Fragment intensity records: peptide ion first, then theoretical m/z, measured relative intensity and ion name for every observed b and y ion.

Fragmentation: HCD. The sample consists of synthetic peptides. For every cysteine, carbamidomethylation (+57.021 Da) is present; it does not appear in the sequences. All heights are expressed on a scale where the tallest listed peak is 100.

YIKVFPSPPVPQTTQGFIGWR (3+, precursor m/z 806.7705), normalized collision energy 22
175.119; 3 y1 / 277.155; 4 b2
361.198; 1 y2 / 405.250; 1 b3
418.220; 8 y3 / 432.230; 2 y7 2+
466.766; 6 b8 2+ / 504.318; 5 b4
515.292; 9 b9 2+ / 531.304; 4 y4
533.277; 2 y9 2+ / 564.826; 10 b10 2+
613.353; 2 b11 2+ / 645.833; 100 y11 2+
651.386; 10 b5 / 677.382; 3 b12 2+
678.372; 3 y5 / 727.906; 3 b13 2+
735.394; 14 y6 / 748.439; 1 b6
778.430; 2 b14 2+ / 792.420; 21 y14 2+
835.471; 14 b7 / 842.459; 2 b15 2+
863.452; 7 y7 / 884.462; 6 y16 2+
957.997; 2 y17 2+ / 964.500; 5 y8
1065.548; 8 y9 / 1071.578; 1 y19 2+
1128.645; 32 b10 / 1193.606; 3 y10
1290.659; 19 y11 / 1486.780; 1 y13

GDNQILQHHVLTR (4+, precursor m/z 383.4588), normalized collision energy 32
173.056; 24 b2 / 175.119; 31 y1
244.663; 1 y4 2+ / 276.167; 26 y2
287.099; 7 b3 / 313.193; 47 y5 2+
335.198; 19 y8 3+ / 372.893; 2 y9 3+
381.722; 83 y6 2+ / 389.251; 60 y3
415.157; 8 b4 / 419.223; 1 b11 3+
445.751; 10 y7 2+ / 488.319; 77 y4
502.293; 52 y8 2+ / 528.241; 2 b5
558.835; 16 y9 2+ / 625.378; 100 y5
762.437; 38 y6 / 890.495; 8 y7
1003.580; 2 y8

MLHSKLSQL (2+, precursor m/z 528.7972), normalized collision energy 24
132.102; 2 y1 / 245.132; 7 b2
260.160; 3 y2 / 338.205; 1 y6 2+
347.193; 3 y3 / 382.191; 17 b3
399.221; 1 b7 2+ / 406.735; 100 y7 2+
460.277; 1 y4 / 463.250; 17 b8 2+
469.223; 2 b4 / 588.372; 3 y5
597.318; 2 b5 / 675.404; 22 y6
710.402; 3 b6 / 797.434; 4 b7
812.462; 20 y7 / 925.547; 3 y8

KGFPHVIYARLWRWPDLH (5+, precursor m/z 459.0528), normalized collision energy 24
156.077; 93 y1 / 269.161; 43 y2
284.156; 20 b5 2+ / 333.690; 8 b6 2+
430.245; 10 b4 / 504.933; 23 y11 3+
542.628; 95 y12 3+ / 567.304; 10 b5
575.651; 100 y13 3+ / 621.337; 15 y14 3+
653.688; 23 y15 3+

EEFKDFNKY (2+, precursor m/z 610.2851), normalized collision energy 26
182.081; 45 y1 / 259.092; 82 b2
310.176; 50 y2 / 406.161; 12 b3
407.708; 8 y6 2+ / 424.219; 16 y3
481.243; 100 y7 2+ / 519.748; 52 b8 2+
534.256; 4 b4 / 545.764; 29 y8 2+
571.287; 37 y4 / 649.283; 37 b5
686.314; 67 y5 / 796.351; 24 b6
814.409; 48 y6 / 910.394; 52 b7
961.478; 86 y7 / 1038.489; 25 b8

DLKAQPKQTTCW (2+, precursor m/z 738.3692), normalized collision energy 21
205.097; 4 y1 / 229.118; 4 b2
357.213; 13 b3 / 365.128; 44 y2
428.250; 28 b4 / 466.175; 7 y3
556.309; 100 b5 / 567.223; 9 y4
624.314; 54 y10 2+ / 636.324; 56 b11 2+
653.362; 2 b6 / 680.856; 86 y11 2+
695.282; 8 y5 / 781.457; 9 b7
823.377; 2 y6 / 909.515; 7 b8
920.429; 90 y7 / 1010.563; 7 b9
1048.488; 15 y8 / 1111.611; 16 b10
1119.525; 25 y9

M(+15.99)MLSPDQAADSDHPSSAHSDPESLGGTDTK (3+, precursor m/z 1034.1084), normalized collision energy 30
248.160; 21 y2 / 279.083; 100 b2
392.167; 33 b3 / 479.199; 25 b4
521.257; 5 y5 / 578.278; 24 y6
691.362; 6 y7 / 778.394; 20 y8
843.384; 13 y17 2+ / 911.914; 15 y18 2+
1004.490; 83 y10 / 1105.975; 7 y22 2+
1141.494; 6 y23 2+ / 1205.523; 7 y24 2+
1206.548; 16 y12 / 1311.563; 43 y26 2+
1343.607; 5 y13 / 1355.079; 13 y27 2+
1685.761; 5 y17

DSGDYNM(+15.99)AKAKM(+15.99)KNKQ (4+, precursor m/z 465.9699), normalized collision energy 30
147.076; 22 y1 / 203.066; 51 b2
260.088; 7 b3 / 275.171; 5 y2
332.676; 6 y5 2+ / 375.115; 4 b4
389.214; 6 y3 / 396.723; 5 y6 2+
403.886; 4 y10 3+ / 432.242; 9 y7 2+
441.901; 23 y11 3+ / 496.255; 71 y12 3+
531.808; 20 y9 2+ / 534.597; 53 y13 3+
553.604; 100 y14 3+ / 582.615; 14 y15 3+
605.326; 21 y10 2+ / 662.347; 48 y11 2+
664.345; 8 y5 / 743.879; 23 y12 2+
792.440; 2 y6 / 801.392; 4 y13 2+
863.477; 3 y7

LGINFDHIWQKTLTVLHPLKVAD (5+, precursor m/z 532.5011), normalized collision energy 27
171.113; 66 b2 / 205.082; 8 y2
321.695; 89 y6 2+ / 390.224; 9 y7 2+
546.824; 35 y10 2+ / 603.366; 26 y11 2+
642.382; 84 y6 / 653.890; 44 y12 2+
667.054; 12 y17 3+ / 705.390; 33 b18 3+
705.397; 33 y18 3+ / 754.420; 56 y19 3+
779.441; 10 y7 / 792.434; 100 y20 3+
940.525; 8 b16 2+

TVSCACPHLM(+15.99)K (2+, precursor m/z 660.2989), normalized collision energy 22
147.113; 4 y1 / 201.123; 20 b2
288.155; 5 b3 / 294.148; 4 y2
407.232; 2 y3 / 516.725; 12 y8 2+
560.241; 100 y9 2+ / 641.344; 22 y5
801.375; 12 y6 / 872.412; 14 y7
913.365; 4 b8 / 1026.450; 5 b9
1032.442; 9 y8 / 1119.474; 46 y9